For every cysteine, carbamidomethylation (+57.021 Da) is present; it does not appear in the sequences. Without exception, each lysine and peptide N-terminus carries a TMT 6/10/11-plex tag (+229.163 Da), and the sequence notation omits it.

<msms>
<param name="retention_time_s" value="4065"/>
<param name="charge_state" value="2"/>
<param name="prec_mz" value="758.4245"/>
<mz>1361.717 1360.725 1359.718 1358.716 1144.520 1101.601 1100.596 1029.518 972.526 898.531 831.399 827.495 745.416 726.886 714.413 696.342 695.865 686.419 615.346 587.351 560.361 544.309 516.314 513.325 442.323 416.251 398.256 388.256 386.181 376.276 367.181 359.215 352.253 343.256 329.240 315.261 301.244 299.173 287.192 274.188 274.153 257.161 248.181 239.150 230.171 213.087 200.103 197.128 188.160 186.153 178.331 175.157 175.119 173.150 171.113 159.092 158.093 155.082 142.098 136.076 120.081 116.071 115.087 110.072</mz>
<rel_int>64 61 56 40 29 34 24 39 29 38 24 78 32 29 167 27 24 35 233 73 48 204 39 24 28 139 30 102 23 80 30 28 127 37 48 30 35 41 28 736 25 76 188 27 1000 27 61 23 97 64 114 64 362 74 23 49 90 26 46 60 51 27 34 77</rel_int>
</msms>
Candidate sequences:
1. WQAVLAQTDVR (90%)
Chemical formula: C65[13C]4H111N18[15N]O19
Theoretical neutral mass: 1514.8408 Da
Share of listed intensity explained: 62%
Bonds covered: 8 of 10
From protein: Plectin (PLEC, Q15149)
Position in protein: 1325-1335
Species: Homo sapiens
Precursor neutral mass: 1514.834 Da
Labelled peaks:
158.093 y1-NH3
159.092 immonium W
171.113 internal AV
175.119 y1
200.103 internal QA
230.171 intact tag
257.161 y2-NH3
274.188 y2
299.173 internal QAV
388.256 a1
416.251 b1
516.314 a2
544.309 b2
587.351 a3
615.346 b3
686.419 a4
714.413 b4
827.495 b5
898.531 b6

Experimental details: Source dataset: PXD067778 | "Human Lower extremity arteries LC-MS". Origin (species): Homo sapiens. Experimental condition: material: lower extremity artery. Protein cleavage by trypsin. Instrument = TripleTOF 5600; fragmentation = HCD.